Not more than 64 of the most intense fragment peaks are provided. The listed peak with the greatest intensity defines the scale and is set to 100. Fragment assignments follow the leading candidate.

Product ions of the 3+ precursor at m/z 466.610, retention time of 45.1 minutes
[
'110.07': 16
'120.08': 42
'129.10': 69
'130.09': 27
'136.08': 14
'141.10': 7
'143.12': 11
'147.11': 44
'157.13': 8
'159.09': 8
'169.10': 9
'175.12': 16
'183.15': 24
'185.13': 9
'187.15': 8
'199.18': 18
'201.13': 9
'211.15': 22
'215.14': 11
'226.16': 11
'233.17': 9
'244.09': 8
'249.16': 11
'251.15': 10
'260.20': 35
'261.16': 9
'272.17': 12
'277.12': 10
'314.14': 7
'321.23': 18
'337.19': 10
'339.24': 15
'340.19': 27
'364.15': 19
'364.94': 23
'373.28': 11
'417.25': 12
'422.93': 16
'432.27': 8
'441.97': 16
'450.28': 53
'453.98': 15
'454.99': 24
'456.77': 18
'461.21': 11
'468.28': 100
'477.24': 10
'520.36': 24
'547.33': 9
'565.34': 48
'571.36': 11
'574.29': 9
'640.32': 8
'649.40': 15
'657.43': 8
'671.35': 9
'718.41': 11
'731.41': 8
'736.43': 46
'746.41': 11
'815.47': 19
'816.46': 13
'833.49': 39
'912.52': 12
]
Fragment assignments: {"y1": 147.11, "y2": 260.20, "y3": 373.28, "y3++": 187.15, "y4": 520.36, "y5": 649.40, "y6": 736.43, "y7": 833.49, "y7++": 417.25, "b2": 226.16, "b3": 339.24, "b4": 468.28, "b5": 565.34, "y1-H2O": 129.10, "y1-NH3": 130.09, "y6-H2O": 718.41, "y7-H2O": 815.47, "y7-NH3": 816.46, "y8-H2O": 912.52, "y8-H2O++": 456.77, "b3-H2O": 321.23, "b4-H2O": 450.28, "b5-H2O": 547.33, "b7-H2O": 731.41, "internal PL-CO": 183.15, "internal PL": 211.15, "internal FI-CO": 233.17, "internal FI": 261.16, "internal EF": 277.12, "internal PSE": 314.14, "internal PLE": 340.19, "internal SEF": 364.15, "internal PSEF": 461.21, "internal SEFI": 477.24, "internal PSEFI": 574.29, "internal PPSEFI": 671.35, "immonium F": 120.08}
Peptide: KPLEPPSEFIIK
Assignment confidence: 99%
Modifications: none | Formula: C67H108N14O18 | Explained intensity: 73% | Bonds covered: 10 of 11 | From protein: Cadherin-8 (CDH8, P55286) | Residues the ladder does not order: K1-P2

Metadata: organism=Homo sapiens. Precursors were fragmented using HCD.